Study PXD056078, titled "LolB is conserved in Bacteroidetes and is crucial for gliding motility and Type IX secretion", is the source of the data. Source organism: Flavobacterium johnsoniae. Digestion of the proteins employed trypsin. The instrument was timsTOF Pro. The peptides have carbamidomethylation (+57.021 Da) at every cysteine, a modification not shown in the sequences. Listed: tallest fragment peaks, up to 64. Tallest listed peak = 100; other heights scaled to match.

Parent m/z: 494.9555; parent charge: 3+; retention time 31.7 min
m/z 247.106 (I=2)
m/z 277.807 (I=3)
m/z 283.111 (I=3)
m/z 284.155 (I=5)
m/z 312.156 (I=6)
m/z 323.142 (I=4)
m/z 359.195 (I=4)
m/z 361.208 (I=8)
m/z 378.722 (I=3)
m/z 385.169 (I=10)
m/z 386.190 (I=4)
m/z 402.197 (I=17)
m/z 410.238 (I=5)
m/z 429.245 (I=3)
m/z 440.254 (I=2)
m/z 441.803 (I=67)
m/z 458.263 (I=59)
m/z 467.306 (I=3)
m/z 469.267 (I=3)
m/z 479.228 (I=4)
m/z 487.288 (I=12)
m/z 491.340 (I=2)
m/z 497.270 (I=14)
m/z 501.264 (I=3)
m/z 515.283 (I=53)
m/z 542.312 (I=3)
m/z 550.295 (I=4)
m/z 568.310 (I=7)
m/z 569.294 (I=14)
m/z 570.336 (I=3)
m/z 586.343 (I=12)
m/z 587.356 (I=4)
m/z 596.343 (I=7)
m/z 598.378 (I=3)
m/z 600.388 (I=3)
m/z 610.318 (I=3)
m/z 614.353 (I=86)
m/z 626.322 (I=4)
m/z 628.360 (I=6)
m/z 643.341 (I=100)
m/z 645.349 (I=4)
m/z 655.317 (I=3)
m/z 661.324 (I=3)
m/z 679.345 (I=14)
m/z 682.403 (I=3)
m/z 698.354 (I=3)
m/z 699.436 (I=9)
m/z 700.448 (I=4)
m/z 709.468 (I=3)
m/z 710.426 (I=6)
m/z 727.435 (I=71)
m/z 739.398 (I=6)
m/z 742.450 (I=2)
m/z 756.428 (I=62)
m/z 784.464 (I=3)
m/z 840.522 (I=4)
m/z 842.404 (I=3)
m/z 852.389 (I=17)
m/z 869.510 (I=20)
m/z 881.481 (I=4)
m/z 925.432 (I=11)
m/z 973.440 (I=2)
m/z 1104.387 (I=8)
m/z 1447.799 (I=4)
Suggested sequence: KGSEIVLIGQPDVK
Match probability: 0.99
Close rivals: none
Modifications: none | Theoretical neutral mass: 1481.8453 Da | Precursor error: -0.5 ppm | Matched intensity: 69% | Bond coverage: 7 of 13 | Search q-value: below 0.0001 | Neutral mass: 1481.845 Da | Stretches of unproven order: K1-E4, G9-Q10, D12-K14
Marked peaks: 312.16 is int PDV, 361.21 is y3+, 378.72 is y7++, 385.17 is b4-NH3+, 402.20 is b4+, 440.25 is y4-H2O+, 458.26 is y4+, 487.29 is a5+, 497.27 is b5-H2O+, 515.28 is b5+, 568.31 is y5-H2O+, 569.29 is y5-NH3+, 596.34 is b6-H2O+, 614.35 is b6+, 626.32 is y6-NH3+, 643.34 is y6+, 699.44 is a7+, 727.44 is b7+, 739.40 is y7-NH3+, 756.43 is y7+, 840.52 is b8+, 869.51 is y8+